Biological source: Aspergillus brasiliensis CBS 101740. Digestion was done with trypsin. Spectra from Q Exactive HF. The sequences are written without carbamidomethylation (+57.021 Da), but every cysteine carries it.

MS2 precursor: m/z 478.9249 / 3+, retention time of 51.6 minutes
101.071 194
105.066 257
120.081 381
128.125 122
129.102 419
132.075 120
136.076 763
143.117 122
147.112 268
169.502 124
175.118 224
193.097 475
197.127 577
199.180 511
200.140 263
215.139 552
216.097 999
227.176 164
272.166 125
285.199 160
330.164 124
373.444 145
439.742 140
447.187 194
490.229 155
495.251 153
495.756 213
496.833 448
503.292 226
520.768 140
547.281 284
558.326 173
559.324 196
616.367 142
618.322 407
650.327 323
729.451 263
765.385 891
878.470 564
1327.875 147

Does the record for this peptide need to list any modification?
No, there is none to report.

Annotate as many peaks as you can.
101.071 is imm. Q, 120.081 is imm. F, 129.102 is y(1)-H2O, 147.112 is y(1), 215.139 is a(2), 439.742 is y(7)^2, 495.251 is y(8)-NH3^2, 503.292 is y(4), 547.281 is y(9)^2, 618.322 is y(5), 765.385 is y(6), 878.470 is y(7)

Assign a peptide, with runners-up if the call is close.
ELVSQIFDEARK
ID confidence: 0.99

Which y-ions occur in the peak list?
y1, y4, y5, y6, y7 and y9.

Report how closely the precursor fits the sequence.
That is an error of +1.0 ppm, since the calculated m/z is 478.9244.

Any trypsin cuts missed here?
1 missed: after R11.

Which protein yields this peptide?
ATP-dependent RNA helicase DED1 (ASPBRDRAFT_127254, A0A1L9UHY0), residues 283 to 294.